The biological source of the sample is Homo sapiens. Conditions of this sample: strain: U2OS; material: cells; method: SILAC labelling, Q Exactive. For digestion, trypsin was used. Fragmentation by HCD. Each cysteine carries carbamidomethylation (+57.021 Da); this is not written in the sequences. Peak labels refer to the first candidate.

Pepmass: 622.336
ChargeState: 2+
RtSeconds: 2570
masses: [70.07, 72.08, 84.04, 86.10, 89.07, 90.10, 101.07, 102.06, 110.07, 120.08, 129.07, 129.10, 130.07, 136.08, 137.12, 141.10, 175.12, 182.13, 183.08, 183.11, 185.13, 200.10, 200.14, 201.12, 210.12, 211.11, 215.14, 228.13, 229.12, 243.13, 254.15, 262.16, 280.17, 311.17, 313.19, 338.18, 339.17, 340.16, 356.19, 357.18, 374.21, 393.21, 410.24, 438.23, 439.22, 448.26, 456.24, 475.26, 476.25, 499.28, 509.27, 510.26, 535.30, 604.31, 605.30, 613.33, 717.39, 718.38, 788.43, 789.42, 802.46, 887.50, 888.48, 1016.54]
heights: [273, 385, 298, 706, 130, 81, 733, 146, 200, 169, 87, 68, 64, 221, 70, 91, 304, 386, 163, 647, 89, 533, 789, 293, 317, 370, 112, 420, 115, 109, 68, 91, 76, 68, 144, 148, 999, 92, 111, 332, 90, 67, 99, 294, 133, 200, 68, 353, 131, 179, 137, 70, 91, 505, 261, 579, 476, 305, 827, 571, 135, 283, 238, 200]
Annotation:
175.12	y1 +R
374.21	y3 +AQ
475.26	y4 +T
604.31	y5 +E
717.39	y6 +L
788.43	y7 +A
887.50	y8 +V
1016.54	y9 +Q(+0.98)
228.13	b2 +QV
357.18	b3 +Q(+0.98)
456.24	b4 +V
210.12	b2-H2O
211.11	b2-NH3
339.17	b3-H2O
438.23	b4-H2O
439.22	b4-NH3
509.27	b5-H2O
101.07	a1
200.14	a2
613.33	parent-H2O++
185.13	int AL
200.10	int AQ
201.12	int VQ(+0.98)-CO
215.14	int LE-CO
229.12	int VQ(+0.98)
243.13	int LE
72.08	immonium V
84.04	immonium E-H2O
86.10	immonium L/I
102.06	immonium E
Call: QVQ(+0.98)VALETAQR
Confidence in the match: 0.99
Modifications: deamidation on Q3; Calculated mass: 1242.6568 Da; Cleavages seen: 8 of 10